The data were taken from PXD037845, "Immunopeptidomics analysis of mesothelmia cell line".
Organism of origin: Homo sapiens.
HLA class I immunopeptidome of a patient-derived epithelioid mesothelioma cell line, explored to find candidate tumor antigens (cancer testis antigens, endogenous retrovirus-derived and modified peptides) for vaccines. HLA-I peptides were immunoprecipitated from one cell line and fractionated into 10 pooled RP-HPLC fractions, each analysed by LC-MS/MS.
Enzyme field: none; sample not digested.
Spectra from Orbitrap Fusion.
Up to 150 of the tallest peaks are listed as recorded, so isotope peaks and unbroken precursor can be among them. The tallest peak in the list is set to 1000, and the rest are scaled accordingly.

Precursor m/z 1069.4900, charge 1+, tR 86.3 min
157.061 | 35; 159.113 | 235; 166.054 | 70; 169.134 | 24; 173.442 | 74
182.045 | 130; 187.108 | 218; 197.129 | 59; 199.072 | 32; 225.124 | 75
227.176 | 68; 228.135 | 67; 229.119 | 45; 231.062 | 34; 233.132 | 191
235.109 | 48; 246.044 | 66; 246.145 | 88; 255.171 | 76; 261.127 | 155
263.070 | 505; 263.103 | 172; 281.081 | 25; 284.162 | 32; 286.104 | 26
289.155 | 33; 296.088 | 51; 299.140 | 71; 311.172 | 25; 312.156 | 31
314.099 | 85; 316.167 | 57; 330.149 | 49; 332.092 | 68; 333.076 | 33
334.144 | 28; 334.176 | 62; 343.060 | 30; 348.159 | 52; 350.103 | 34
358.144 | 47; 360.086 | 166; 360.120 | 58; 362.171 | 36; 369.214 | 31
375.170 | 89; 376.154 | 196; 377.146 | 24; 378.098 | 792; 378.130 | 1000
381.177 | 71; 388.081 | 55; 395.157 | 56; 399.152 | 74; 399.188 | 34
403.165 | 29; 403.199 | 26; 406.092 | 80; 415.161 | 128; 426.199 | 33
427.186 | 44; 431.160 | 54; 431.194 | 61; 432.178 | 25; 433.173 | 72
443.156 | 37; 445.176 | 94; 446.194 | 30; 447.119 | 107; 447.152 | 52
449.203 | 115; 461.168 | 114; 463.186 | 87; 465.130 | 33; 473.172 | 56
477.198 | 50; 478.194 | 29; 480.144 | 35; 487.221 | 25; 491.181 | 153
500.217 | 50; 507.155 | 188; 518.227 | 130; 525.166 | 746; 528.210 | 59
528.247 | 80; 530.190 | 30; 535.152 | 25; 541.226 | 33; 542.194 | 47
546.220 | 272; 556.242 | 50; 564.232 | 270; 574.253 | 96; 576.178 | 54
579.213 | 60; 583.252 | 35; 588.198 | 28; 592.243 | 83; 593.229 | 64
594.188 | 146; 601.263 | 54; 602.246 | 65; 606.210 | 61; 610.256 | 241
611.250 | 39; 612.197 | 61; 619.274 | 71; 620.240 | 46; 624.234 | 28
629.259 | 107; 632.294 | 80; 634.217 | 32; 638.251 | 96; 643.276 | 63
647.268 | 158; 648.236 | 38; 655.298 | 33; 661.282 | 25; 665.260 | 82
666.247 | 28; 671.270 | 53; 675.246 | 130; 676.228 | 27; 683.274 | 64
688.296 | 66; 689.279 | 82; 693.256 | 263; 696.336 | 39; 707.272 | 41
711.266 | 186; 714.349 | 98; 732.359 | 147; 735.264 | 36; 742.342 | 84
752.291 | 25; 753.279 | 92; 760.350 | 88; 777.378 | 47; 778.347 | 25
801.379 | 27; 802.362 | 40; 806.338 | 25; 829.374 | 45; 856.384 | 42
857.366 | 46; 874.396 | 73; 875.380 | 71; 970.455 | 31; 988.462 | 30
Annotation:
546.220  b(5)-H2O
564.232  b(5)
693.256  b(6)-H2O
159.113  a(2)
187.108  b(2)
711.266  b(6)
647.268  b(6)-CH4SO
449.203  b(4)
760.350  b(7)-CH4SO
246.145  y(2)
874.396  b(8)-CH4SO
228.135  y(2)-H2O
683.274  a(6)
334.176  b(3)
431.194  b(4)-H2O
806.338  b(7)-H2O
Proposed sequence: SVFDDM(+15.99)INL (prob. 0.90)
Modified residues: oxidation on M6; Molecular formula: C46H72N10O17S; Monoisotopic mass: 1068.4798 Da; Precursor mass error: +2.8 ppm; Backbone bonds with an ion: 6 of 8; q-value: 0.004; From protein: RAD50-interacting protein 1 (RINT1, Q6NUQ1); Observed mass: 1068.483 Da; Order taken from the database: S1-V2, N8-L9